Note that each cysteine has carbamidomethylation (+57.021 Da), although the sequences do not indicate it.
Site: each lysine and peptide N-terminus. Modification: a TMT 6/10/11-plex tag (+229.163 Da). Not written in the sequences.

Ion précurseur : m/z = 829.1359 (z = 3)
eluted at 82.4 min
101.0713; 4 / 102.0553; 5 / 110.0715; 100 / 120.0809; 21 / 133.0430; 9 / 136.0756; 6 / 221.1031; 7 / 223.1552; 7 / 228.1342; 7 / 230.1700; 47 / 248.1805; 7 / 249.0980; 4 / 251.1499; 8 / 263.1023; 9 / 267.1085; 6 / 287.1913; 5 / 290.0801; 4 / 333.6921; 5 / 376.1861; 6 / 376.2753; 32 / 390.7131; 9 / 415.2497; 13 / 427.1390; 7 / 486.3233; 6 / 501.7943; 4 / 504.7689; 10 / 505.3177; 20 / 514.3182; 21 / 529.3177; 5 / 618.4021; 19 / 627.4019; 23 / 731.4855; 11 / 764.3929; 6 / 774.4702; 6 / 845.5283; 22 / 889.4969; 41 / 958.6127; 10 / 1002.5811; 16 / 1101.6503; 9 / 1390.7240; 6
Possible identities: {"GQVLFDLVCEHLNLLEK": "99%"}
Mods: only the fixed ones | Calculated monoisotopic mass: 2484.3816 Da | Error: +1.7 ppm | Share of listed intensity explained: 91% | Backbone bonds with an ion: 15 of 16 | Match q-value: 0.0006 | Protein match: Band 4.1-like protein 1 (EPB41L1, Q9H4G0) | Location: 119-135 | Precursor neutral mass: 2484.386 Da | Stretches of unproven order: C9-E10
Fragment assignments: Q immonium 101.0713 | E immonium 102.0553 | H immonium 110.0715 | F immonium 120.0809 | C(cam) immonium 133.0430 | internal HL-CO 223.1552 | internal QV 228.1342 | tag ion 230.1700 | internal EH-H2O 249.0980 | internal HL 251.1499 | internal FD 263.1023 | internal EH 267.1085 | b1 287.1913 | internal CE 290.0801 | internal LFD 376.1861 | y1 376.2753 | b2 415.2497 | internal CEH 427.1390 | a3 486.3233 | y2 505.3177 | b3 514.3182 | y3 618.4021 | b4 627.4019 | y4 731.4855 | b11++ 764.3929 | b5 774.4702 | y5 845.5283 | b6 889.4969 | y6 958.6127 | b7 1002.5811 | b8 1101.6503 | b10 1390.7240

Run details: The sample is from Homo sapiens. Experimental condition: run type: fraction series; material: corneal stroma tissue (surgical lenticule); clinical group: myopia; tmt channels: low myopia (3 pools) and high myopia (3 pools); fraction: fraction 14. Proteolytic enzyme: trypsin. MS/MS on Q Exactive, fragmentation by HCD.